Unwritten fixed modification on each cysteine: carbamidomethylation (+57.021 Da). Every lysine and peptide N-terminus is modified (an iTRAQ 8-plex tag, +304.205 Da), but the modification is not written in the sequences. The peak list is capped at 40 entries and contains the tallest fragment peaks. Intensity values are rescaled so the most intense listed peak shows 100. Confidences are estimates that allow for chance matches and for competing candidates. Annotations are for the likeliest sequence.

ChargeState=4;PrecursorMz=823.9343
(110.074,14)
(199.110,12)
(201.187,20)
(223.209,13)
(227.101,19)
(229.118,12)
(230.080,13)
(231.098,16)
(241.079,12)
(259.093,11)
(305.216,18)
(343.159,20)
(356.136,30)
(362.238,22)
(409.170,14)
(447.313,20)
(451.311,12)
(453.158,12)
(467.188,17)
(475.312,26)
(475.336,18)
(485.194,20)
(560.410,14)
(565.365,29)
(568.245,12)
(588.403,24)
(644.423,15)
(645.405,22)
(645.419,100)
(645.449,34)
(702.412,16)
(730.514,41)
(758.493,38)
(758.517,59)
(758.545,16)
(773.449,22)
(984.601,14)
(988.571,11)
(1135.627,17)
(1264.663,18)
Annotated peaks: y1 (451.31); y2 (565.37); y3 (702.41); y4 (773.45); y7 (1135.63); y8 (1264.66); b1 (362.24); b2 (475.31); b3 (588.40); b4 (645.42); b5 (758.52); b7 (984.60); a3 (560.41); a5 (730.51); internal-PE (227.10); internal-LD (229.12); internal-ET (231.10); internal-EE (259.09); internal-LDN (343.16); imm H (110.07)
Likeliest peptide: GLLGLPEEETELDNLTEFNTAHNK
Match confidence: almost certain, 99%
Molecular formula: C130[13C]14H230N36[15N]2O49; Calculated monoisotopic mass: 3291.7084 Da; Error: -0.1 ppm; Intensity explained: 58%; Backbone bonds with an ion: 12 of 23; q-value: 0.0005; Source protein: FHA domain-containing protein (PPP1R8, A0ABI7YZV2); Location: 201-224; Measured neutral mass: 3291.708 Da

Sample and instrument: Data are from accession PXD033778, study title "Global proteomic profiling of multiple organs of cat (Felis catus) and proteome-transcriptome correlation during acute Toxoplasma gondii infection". Taxonomy: Felis catus. Sample details: time: 7 days post-infection. Protease for the digest: trypsin. Acquired on TripleTOF 5600.